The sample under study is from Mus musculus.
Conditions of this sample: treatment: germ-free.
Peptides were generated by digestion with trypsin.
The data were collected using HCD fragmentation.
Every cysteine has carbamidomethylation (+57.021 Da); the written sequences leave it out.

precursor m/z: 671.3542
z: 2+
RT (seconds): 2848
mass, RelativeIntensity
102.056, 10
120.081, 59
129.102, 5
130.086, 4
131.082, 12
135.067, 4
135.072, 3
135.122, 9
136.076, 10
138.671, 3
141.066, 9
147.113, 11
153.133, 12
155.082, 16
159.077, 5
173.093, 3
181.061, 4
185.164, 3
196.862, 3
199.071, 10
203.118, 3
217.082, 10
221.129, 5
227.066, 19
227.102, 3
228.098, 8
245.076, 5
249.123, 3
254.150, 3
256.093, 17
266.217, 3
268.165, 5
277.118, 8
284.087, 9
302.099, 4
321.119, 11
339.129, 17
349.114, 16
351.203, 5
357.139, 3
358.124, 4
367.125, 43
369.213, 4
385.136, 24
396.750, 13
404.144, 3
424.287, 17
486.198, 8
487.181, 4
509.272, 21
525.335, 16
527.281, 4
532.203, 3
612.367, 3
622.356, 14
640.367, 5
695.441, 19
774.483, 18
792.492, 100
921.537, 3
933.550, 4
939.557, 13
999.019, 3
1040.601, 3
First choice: EDGTFPGLTGTLK(+6.02)
Confidence: 0.99
PTMs: a heavy SILAC label on K13 | Precursor mass error: +1.4 ppm | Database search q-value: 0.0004 | Species: Mus musculus | Measured neutral mass: 1340.694 Da
Peak labels: 153.133: y1 +K(+6.02) | 266.217: y2 +L | 424.287: y4 +GT | 525.335: y5 +T | 695.441: y7 +GL | 792.492: y8 +P | 396.750: y8^2 | 939.557: y9 +F | 1040.601: y10 +T | 245.076: b2 +ED | 302.099: b3 +G | 135.122: y1-H2O | 774.483: y8-H2O | 227.066: b2-H2O | 284.087: b3-H2O | 385.136: b4-H2O | 532.203: b5-H2O | 102.056: a1 | 217.082: a2 | 131.082: GT-CO internal | 141.066: GT-H2O internal | 155.082: PG internal | 159.077: GT internal | 221.129: TF-CO internal | 249.123: TF internal | 268.165: PGL internal | 369.213: PGLT internal | 527.281: PGLTGT internal | 120.081: immonium F